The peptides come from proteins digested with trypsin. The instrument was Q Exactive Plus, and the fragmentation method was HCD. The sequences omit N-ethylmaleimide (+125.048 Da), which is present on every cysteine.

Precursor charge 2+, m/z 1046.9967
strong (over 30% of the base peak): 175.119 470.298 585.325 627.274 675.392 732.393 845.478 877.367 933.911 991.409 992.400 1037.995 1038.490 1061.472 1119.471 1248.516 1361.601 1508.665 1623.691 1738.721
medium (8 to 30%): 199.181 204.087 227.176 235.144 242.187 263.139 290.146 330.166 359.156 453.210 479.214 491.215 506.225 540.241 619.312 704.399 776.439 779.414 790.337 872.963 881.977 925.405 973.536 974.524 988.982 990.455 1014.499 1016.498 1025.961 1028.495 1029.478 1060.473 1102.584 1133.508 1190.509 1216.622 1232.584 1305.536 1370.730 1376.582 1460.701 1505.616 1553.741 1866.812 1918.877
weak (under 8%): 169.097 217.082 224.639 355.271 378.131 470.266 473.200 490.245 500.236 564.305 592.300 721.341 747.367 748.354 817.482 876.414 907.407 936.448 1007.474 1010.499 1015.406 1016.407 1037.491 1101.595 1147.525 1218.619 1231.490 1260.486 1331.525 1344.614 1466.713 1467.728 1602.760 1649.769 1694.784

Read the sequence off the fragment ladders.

In neutral form, the 2+ precursor at m/z 1046.9967 has a mass of 2091.979 Da.

Starting from water plus a proton (19.018), the y series reads from the C-terminus:
y1 175.119: +156.101 = R
y2 290.146: +115.027 = D
y3 453.210: +163.064 = Y
y4 540.241: +87.031 = S
y5 627.274: +87.033 = S
y6 790.337: +163.063 = Y
y7 877.367: +87.030 = S
y8 991.409: +114.042 = N
y9 1119.471: +128.062 = Q
y10 1248.516: +129.045 = perhaps E
y11 1361.601: +113.085 = L/I
y12 1508.665: +147.064 = F
y13 1623.691: +115.026 = D
y14 1738.721: +115.030 = D
y15 1866.812: +128.091 = K
From the final y ion to the full peptide (MH+): 226.17 = perhaps L/I + L/I

b ions: N-terminus first, starting mass one proton (1.007):
b2 227.176: +226.169 = perhaps L/I + L/I
b3 355.271: +128.095 = K
b4 470.298: +115.027 = D
b5 585.325: +115.027 = D
b6 732.393: +147.068 = F
b7 845.478: +113.085 = L/I
b8 974.524: +129.046 = perhaps E
b9 1102.584: +128.060 = Q
b10 1216.622: +114.038 = N
b12 1466.713: +250.091 = possibly S + Y (order not shown)
b13 1553.741: +87.028 = S
b? 1918.877: +365.136 = residues not identified by this step
End of the b ladder to MH+ - H2O: 156.10 = R

These singly charged ions give only part of the sequence: {226.169}KDDFL{129.046}QNSYSSYDR. Leu and Ile weigh the same, so both are written L.

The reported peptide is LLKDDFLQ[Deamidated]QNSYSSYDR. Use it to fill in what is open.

LL weighs 226.168, for the gap of 226.169.
Q[Deamidated] weighs 129.043, for the gap of 129.046.
Whole peptide: calculated 2091.975 Da, measured 2091.979.

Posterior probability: 0.90
Lower-ranked matches: LLKDDFLQQN[Deamidated]SYSSYDR - 0.10
Labelled peaks for the leading candidate: 175.119: y1; 290.146: y2; 453.210: y3; 540.241: y4; 627.274: y5; 790.337: y6; 877.367: y7; 991.409: y8; 1119.471: y9; 1248.516: y10; 1361.601: y11; 1508.665: y12; 1623.691: y13; 1738.721: y14; 1866.812: y15; 933.911: y15 2+; 990.455: y16 2+; 227.176: b2; 355.271: b3; 470.298: b4; 585.325: b5; 732.393: b6; 845.478: b7; 974.524: b8; 1102.584: b9; 1216.622: b10; 1466.713: b12; 1553.741: b13; 1918.877: b16; 1231.490: y10-NH3; 925.405: y15-NH3 2+; 199.181: a2; 704.399: a6; 817.482: a7; 1037.995: parent-H2O 2+; 1038.490: parent-NH3 2+; 242.187: int LK; 359.156: int KDD; 378.131: int DDF; 491.215: int DDFL; 506.225: int KDDF; 1467.728: b12 iso1